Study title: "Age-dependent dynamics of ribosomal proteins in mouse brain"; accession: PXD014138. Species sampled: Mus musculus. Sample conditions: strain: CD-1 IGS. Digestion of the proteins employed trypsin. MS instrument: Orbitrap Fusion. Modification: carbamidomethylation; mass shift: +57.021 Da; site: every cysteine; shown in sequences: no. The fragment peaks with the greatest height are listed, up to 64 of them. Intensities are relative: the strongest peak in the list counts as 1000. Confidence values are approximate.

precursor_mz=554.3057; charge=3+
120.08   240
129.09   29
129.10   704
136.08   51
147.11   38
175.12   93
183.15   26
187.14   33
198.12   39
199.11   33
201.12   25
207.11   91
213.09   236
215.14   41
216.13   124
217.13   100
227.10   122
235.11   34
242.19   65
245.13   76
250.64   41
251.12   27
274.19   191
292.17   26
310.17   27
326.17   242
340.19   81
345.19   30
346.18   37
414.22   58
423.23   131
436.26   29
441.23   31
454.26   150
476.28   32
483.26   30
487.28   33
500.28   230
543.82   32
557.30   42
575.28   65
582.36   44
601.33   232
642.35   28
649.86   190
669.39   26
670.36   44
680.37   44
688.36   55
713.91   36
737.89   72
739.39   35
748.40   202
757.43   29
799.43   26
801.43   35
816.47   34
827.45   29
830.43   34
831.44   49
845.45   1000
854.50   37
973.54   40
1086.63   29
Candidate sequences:
* FSKPDLKPFTPEVR, 99%
Chemical formula: C78H121N19O21
Bond coverage: 11 of 13
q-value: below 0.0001
Residues whose order the peaks leave open: P4-D5, P11-E12
Peak labels:
120.08   240 immonium F
129.09   29 ?
129.10   704 ?
136.08   51 ?
147.11   38 ?
175.12   93 y1
183.15   26 ?
187.14   33 ?
198.12   39 int(SK-H2O)
199.11   33 int(TP)
201.12   25 ?
207.11   91 a2
213.09   236 int(PD)
215.14   41 ?
216.13   124 int(SK)
217.13   100 int(PF-CO)
227.10   122 int(PE)
235.11   34 b2
242.19   65 int(LK)
245.13   76 int(PF)
250.64   41 y4^2+
251.12   27 ?
274.19   191 y2
292.17   26 y5-H2O^2+
310.17   27 ?
326.17   242 int(PDL)
340.19   81 ?
345.19   30 b3-H2O
346.18   37 b3-NH3
414.22   58 y7-H2O^2+
423.23   131 y7^2+
436.26   29 ?
441.23   31 ?
454.26   150 int(KPDL)
476.28   32 y12^3+
483.26   30 y4-NH3
487.28   33 y8^2+
500.28   230 y4
543.82   32 y9^2+
557.30   42 ?
575.28   65 b5
582.36   44 ?
601.33   232 y5
642.35   28 ?
649.86   190 y11^2+
669.39   26 ?
670.36   44 ?
680.37   44 ?
688.36   55 b6
713.91   36 y12^2+
737.89   72 ?
739.39   35 ?
748.40   202 y6
757.43   29 y13^2+
799.43   26 b7-NH3
801.43   35 ?
816.47   34 b7
827.45   29 ?
830.43   34 ?
831.44   49 ?
845.45   1000 y7
854.50   37 ?
973.54   40 y8
1086.63   29 y9